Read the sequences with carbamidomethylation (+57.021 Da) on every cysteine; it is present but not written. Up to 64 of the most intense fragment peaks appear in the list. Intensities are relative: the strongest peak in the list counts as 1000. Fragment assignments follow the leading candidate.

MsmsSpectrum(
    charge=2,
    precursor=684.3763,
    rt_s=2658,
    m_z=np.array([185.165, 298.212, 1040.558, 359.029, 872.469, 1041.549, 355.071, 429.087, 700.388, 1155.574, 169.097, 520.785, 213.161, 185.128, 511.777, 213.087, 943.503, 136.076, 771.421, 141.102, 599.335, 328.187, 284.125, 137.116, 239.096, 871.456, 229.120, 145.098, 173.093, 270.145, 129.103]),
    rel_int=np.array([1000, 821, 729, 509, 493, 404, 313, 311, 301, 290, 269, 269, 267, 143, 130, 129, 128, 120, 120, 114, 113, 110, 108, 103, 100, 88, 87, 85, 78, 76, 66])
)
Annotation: 185.128 -> y1; 298.212 -> y2; 599.335 -> y5; 700.388 -> y6; 771.421 -> y7; 872.469 -> y8; 943.503 -> y9; 1040.558 -> y10; 520.785 -> y10^2; 1155.574 -> y11; 213.161 -> b2; 328.187 -> b3; 511.777 -> y10-H2O^2; 185.165 -> a2; 141.102 -> PA-CO internal; 145.098 -> AT-CO internal; 169.097 -> PA internal; 173.093 -> AT internal; 213.087 -> DP internal; 229.120 -> ID internal; 270.145 -> PAT internal; 284.125 -> DPA internal
Interpretation: VIDPATATSVDLR[Label:13C(6)15N(4)]
Assignment confidence: confident, 99%
Mods: a heavy SILAC label on R13; Elemental formula: C52[13C]6H100N12[15N]4O21; Calculated monoisotopic mass: 1366.7332 Da; Mass error: +3.6 ppm; Intensity explained: 74%; Bond coverage: 9 of 12; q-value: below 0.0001; Precursor neutral mass: 1366.738 Da; Residues the ladder does not order: V1-I2, S9-D11

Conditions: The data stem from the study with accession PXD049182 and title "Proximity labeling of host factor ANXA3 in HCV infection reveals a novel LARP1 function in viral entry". The sample: organism: Homo sapiens; hepatitis C virus; strain: Huh7.5; material: cell lysate streptavidin pull-down; extract: biotinylated proteins, streptavidin enrichment, in-gel trypsin digest. Protease for the digest: trypsin. Fragment spectra were generated by HCD and measured on Q Exactive.